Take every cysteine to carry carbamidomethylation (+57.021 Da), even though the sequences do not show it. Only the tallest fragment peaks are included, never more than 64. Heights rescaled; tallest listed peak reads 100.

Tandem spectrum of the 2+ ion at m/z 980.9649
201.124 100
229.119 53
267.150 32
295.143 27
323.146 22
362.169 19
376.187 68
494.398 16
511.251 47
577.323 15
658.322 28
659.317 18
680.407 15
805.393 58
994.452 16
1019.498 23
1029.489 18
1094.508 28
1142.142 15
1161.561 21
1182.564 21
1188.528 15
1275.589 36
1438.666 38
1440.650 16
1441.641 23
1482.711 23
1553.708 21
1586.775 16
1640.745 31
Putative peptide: DIFFYNDQIFFSNYK
Confidence: firm
Modifications: none | Chemical formula: C96H125N19O26 | Calculated mass: 1959.9043 Da | Precursor mass error: +5.6 ppm | Explained intensity: 54% | Cleavages seen: 7 of 14 | Observed mass: 1959.915 Da | Residues whose order the peaks leave open: D1-I2, Y5-N6, D7-I9, S12-K15
Peak labels:
201.124 100 a2
229.119 53 b2
267.150 32 FF-CO internal
295.143 27 FF internal
323.146 22 ?
362.169 19 ?
376.187 68 b3
494.398 16 ?
511.251 47 y4
577.323 15 ?
658.322 28 y5
659.317 18 ?
680.407 15 ?
805.393 58 y6
994.452 16 ?
1019.498 23 ?
1029.489 18 ?
1094.508 28 ?
1142.142 15 ?
1161.561 21 y9
1182.564 21 ?
1188.528 15 ?
1275.589 36 ?
1438.666 38 y11
1440.650 16 ?
1441.641 23 ?
1482.711 23 ?
1553.708 21 ?
1586.775 16 ?
1640.745 31 ?

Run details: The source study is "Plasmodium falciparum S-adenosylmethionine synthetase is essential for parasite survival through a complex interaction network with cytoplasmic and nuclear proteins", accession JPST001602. Conditions of this sample: organism: Plasmodium falciparum; strain: NF54; extract: streptavidin pull-down of biotinylated proteins; method: nanoLC-MS/MS Orbitrap Exploris 480 DDA positive mode. Proteins were proteolysed with trypsin. Frag. method: HCD.